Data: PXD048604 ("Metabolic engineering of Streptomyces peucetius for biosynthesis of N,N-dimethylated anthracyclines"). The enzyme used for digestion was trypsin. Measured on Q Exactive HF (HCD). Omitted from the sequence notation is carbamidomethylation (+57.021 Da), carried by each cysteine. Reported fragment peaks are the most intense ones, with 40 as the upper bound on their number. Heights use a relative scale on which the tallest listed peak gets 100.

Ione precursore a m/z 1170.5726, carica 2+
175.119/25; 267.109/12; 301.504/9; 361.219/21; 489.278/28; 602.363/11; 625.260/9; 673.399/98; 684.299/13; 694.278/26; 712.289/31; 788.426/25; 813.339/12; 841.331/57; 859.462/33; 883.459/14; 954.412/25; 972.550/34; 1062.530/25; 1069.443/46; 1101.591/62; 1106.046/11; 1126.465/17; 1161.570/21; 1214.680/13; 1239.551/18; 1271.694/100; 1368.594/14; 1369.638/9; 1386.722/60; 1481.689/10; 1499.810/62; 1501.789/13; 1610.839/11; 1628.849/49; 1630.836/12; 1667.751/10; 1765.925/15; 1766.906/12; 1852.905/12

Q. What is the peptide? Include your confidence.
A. (+42.01)-SSPSSSHELDGIELADAIQSVR - 0.99

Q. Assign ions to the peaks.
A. 175.12 is y1 +R, 361.22 is y3 +SV, 489.28 is y4 +Q, 602.36 is y5 +I, 673.40 is y6 +A, 788.43 is y7 +D, 859.46 is y8 +A, 972.55 is y9 +L, 1101.59 is y10 +E, 1214.68 is y11 +I, 1271.69 is y12 +G, 1386.72 is y13 +D, 1499.81 is y14 +L, 1628.85 is y15 +E, 1765.93 is y16 +H, 883.46 is y16^2+, 1062.53 is y20^2+, 1106.05 is y21^2+ +S, 712.29 is b7, 841.33 is b8 +E, 954.41 is b9 +L, 1069.44 is b10 +D, 1126.47 is b11 +G, 1239.55 is b12 +I, 1368.59 is b13 +E, 1481.69 is b14 +L, 1667.75 is b16 +AD, 1610.84 is y15-H2O, 694.28 is b7-H2O, 684.30 is a7, 813.34 is a8, 1161.57 is p-H2O^2+, 267.11 is int. HE, 625.26 is int. PSSSHE

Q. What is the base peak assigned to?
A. Assignment for m/z 1271.694: y12, i.e. the last 12 residues (GIELADAIQSVR), charge 1+.

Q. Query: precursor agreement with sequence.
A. The computed m/z is 1170.5693; the error is therefore +2.8 ppm.